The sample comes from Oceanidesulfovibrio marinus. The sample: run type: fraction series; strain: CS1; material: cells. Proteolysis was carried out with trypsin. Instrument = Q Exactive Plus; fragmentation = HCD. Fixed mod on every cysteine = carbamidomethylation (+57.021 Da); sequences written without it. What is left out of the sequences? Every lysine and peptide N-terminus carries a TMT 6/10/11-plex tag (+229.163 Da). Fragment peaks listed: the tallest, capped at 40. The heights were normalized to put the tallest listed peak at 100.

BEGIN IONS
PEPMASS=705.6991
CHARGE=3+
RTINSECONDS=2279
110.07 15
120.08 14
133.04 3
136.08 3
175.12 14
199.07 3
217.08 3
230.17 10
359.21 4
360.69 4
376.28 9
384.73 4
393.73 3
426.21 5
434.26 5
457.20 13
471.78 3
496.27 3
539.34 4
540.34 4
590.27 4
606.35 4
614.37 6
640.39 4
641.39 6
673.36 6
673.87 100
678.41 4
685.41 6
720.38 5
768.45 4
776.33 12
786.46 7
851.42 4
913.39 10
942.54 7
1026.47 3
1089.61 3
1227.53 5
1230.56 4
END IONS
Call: AALEATVGFLHGEHYDR, near certain
Elemental formula: C92[13C]4H144N25[15N]O28; Error: +0.3 ppm
Identified fragments: y1 = 175.12, y4 = 590.27, y6 = 776.33, y7 = 913.39, y7 2+ = 457.20, y8 = 1026.47, y10 = 1230.56, b4 = 614.37, b5 = 685.41, b6 = 786.46, b8 = 942.54, b9 = 1089.61, b6-H2O = 768.45, imm H = 110.07, imm F = 120.08, imm Y = 136.08, tag ion = 230.17